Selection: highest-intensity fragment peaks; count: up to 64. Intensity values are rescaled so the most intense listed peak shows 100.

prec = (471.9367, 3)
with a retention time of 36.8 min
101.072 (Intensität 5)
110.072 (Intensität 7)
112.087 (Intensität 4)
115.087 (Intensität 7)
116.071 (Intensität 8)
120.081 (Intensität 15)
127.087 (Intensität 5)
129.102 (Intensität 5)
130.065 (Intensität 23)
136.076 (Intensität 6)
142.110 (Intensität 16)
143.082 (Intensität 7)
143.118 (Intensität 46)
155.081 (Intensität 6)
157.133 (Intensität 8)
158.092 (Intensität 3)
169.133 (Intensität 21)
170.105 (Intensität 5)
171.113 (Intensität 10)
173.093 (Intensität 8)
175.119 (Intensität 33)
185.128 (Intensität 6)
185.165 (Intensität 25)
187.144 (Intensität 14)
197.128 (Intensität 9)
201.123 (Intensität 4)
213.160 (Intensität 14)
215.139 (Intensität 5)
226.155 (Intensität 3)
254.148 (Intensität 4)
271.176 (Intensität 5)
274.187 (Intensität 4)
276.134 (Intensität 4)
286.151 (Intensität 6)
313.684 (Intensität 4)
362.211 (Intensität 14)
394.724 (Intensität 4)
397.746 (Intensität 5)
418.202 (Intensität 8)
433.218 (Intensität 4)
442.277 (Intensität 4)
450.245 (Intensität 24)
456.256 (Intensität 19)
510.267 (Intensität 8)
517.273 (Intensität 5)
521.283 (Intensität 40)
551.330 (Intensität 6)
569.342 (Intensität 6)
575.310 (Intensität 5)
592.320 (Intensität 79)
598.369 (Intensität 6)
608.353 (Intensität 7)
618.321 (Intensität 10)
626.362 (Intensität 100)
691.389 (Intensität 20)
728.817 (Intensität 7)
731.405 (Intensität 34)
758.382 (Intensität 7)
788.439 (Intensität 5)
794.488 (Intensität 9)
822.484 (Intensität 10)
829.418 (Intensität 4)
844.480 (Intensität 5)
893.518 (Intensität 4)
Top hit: VRAEIGPVAAFQR
Match confidence: confident, 99%
Modified residues: none; Formula: C63H104N20O17; Bond coverage: 8 of 12; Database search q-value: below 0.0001; Taxon: Frankia alni; Residues whose order the peaks leave open: V1-E4, F11-Q12
Identified fragments:
m/z 101.072: immonium Q
m/z 112.087: immonium R-NH3
m/z 115.087: AA-CO internal
m/z 120.081: b2-NH3++
m/z 127.087: GP-CO internal
m/z 143.082: AA internal
m/z 143.118: IG-CO internal
m/z 155.081: GP internal
m/z 158.092: y1-NH3
m/z 169.133: PV-CO internal
m/z 171.113: IG internal
m/z 175.119: y1
m/z 197.128: PV internal
m/z 254.148: GPV internal
m/z 276.134: FQ internal
m/z 286.151: y2-NH3
m/z 313.684: b6++
m/z 362.211: b7++
m/z 394.724: y7++
m/z 433.218: y3-NH3
m/z 450.245: y3
m/z 456.256: b4
m/z 521.283: y4
m/z 551.330: b5-H2O
m/z 569.342: b5
m/z 592.320: y5
m/z 598.369: a6
m/z 608.353: b6-H2O
m/z 626.362: b6
m/z 691.389: y6
m/z 788.439: y7
m/z 794.488: a8
m/z 822.484: b8
m/z 893.518: b9

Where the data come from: The origin of the sample is Frankia alni ACN14a. Proteolysis: trypsin. The data come from Q Exactive.